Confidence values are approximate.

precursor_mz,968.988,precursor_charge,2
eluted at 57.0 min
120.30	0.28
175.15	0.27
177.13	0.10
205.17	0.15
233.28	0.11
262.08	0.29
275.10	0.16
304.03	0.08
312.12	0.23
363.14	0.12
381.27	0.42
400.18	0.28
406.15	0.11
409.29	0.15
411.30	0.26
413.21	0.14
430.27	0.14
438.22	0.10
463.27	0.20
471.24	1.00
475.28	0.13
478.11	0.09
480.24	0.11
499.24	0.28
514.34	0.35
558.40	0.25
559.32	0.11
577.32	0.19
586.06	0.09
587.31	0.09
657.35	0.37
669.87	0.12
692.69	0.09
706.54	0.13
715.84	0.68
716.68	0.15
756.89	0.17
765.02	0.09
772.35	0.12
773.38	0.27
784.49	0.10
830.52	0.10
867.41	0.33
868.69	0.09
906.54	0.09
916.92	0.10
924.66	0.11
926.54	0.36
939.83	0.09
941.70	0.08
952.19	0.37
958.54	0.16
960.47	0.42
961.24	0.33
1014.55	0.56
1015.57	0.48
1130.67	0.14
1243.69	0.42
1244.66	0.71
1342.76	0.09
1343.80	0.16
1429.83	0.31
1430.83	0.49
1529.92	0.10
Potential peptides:
  GFGFVSVNDGGKDVFVHR, firm
Elemental formula: C88H129N25O25 | Monoisotopic mass: 1935.9591 Da | Bond coverage: 13 of 17 | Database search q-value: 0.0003 | Neutral mass: 1935.961 Da | Order not shown by the fragments: G1-F2, N8-D9, G10-K12
Assigned peaks: 175.15 is y1 +R | 312.12 is y2 +H | 411.30 is y3 +V | 558.40 is y4 +F | 657.35 is y5 +V | 772.35 is y6 +D | 1014.55 is y9 +GGK | 1243.69 is y11 +ND | 1342.76 is y12 +V | 1429.83 is y13 +S | 715.84 is y13++ | 765.02 is y14++ +V | 867.41 is y16++ +GF | 205.17 is b2 +GF | 262.08 is b3 +G | 409.29 is b4 +F | 706.54 is y13-H2O++ | 577.32 is b6-H2O | 906.54 is b9-NH3 | 177.13 is a2 | 381.27 is a4 | 480.24 is a5 | 960.47 is parent-H2O++ | 120.30 is Imm-F | 559.32 is y4 M+1

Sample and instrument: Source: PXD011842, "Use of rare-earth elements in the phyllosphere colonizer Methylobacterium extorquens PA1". Source organism: Methylorubrum extorquens PA1. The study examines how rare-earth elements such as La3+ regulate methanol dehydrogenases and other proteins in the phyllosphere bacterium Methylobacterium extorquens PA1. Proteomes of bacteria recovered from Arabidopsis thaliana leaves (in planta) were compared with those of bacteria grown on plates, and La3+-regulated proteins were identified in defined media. The sample: strain: PA1; material: bacterial cells. Proteins were subjected to digestion with trypsin. Instrument = Orbitrap Fusion; fragmentation = HCD. Fragments were measured at unit resolution, so match them within 0.5 m/z.